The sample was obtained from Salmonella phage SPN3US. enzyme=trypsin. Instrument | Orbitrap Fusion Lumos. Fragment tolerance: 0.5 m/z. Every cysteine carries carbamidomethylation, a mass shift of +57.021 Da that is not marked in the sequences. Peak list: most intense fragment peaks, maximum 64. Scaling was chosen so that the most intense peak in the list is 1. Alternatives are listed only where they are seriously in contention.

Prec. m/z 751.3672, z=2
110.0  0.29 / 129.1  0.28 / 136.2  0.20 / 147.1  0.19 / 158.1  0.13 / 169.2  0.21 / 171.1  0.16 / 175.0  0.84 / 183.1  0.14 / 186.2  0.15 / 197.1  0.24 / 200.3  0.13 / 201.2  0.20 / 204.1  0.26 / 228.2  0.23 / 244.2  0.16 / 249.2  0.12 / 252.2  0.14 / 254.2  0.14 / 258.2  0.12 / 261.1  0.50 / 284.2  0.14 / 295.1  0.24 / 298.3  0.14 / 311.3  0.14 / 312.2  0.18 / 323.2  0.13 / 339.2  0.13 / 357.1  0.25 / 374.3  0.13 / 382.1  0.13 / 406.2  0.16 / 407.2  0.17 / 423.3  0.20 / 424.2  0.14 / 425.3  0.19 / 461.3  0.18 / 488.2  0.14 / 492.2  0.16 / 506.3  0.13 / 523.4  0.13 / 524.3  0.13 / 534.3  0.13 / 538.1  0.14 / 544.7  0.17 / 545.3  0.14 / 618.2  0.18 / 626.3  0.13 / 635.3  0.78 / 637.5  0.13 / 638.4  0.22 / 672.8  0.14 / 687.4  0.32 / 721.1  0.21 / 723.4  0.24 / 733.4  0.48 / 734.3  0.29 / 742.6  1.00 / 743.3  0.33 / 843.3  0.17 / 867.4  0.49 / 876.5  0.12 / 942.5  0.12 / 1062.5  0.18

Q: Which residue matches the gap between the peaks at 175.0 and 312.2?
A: The gap is 137.2, which matches histidine (H), residue mass 137.1.

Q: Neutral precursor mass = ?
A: 1500.720 Da [(m/z − 1.00728) × 2].

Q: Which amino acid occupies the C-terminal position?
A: Arginine, written R.

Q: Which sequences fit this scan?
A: RAEYDQLWQHR
Probability correct: 0.99
Other candidates: none found

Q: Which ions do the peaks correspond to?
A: y1 175.0, y2 312.2, y4 626.3, y6 867.4, b2 228.2, b3 357.1, b5 635.3, b7 876.5, b8 1062.5, y2-NH3 295.1, b5-NH3 618.2, a1 129.1, a4 492.2, parent-H2O 2+ 742.6, parent-NH3 2+ 743.3, imm. H 110.0

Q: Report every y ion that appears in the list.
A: y1, y2, y4 and y6.

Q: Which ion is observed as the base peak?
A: m/z 742.6 is parent-H2O 2+: the whole peptide after loss of water.

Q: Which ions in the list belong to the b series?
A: b2, b3, b5, b7 and b8.

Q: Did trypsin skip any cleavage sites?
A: 1; cleavage was missed after R1.